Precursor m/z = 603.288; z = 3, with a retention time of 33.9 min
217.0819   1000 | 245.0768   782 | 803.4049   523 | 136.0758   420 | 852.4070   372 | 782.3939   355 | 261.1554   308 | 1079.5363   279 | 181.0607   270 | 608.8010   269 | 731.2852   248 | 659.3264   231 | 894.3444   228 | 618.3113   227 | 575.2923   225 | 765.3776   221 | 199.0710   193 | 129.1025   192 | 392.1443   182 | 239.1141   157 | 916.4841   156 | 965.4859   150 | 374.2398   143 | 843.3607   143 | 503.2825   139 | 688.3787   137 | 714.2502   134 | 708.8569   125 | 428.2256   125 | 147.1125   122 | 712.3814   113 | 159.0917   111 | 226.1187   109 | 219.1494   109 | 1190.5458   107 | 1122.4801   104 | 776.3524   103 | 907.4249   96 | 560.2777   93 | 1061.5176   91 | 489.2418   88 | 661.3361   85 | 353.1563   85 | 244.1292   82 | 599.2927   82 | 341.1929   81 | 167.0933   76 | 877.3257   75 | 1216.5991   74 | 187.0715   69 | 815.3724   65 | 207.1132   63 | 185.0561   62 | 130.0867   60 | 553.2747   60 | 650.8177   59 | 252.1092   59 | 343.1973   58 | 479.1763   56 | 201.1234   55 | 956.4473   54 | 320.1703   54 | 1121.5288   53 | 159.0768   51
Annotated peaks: a2 = 217.0819; b2 = 245.0768; y7 = 852.4070; y13^2 = 782.3939; y2 = 261.1554; y9 = 1079.5363; y10^2 = 608.8010; y11^2 = 659.3264; y5 = 618.3113; y6 = 765.3776; y1-H2O = 129.1025; b3 = 392.1443; int TH = 239.1141; y8 = 965.4859; y3 = 374.2398; b7 = 843.3607; y4 = 503.2825; y12^2 = 708.8569; y1 = 147.1125; b10 = 1190.5458; y9-H2O = 1061.5176; int THN = 353.1563; y2-NH3 = 244.1292; y10 = 1216.5991; a7 = 815.3724; y1-NH3 = 130.0867; y11-NH3^2 = 650.8177; int HN = 252.1092; int SFDE = 479.1763; int VT = 201.1234; b8 = 956.4473
Likeliest peptide: DEFVTHNLSFDEINK
Match probability: 0.99
Molecular formula: C80H118N20O28; Matched intensity: 58%; Backbone bonds with an ion: 13 of 14; Protein's organism: Homo sapiens
Probably mixed in: QLWDTAGQER [z=2] - b3 = 428.2256; y4 = 489.2418; y5 = 560.2777; y7 = 776.3524

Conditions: The sample comes from Homo sapiens. The sample: run type: fraction series; strain: Hep3B; material: cells; health: hepatocellular carcinoma; method: Q Exactive, data-dependent LC-MS/MS; fraction: fraction 1. Fragmentation type: HCD.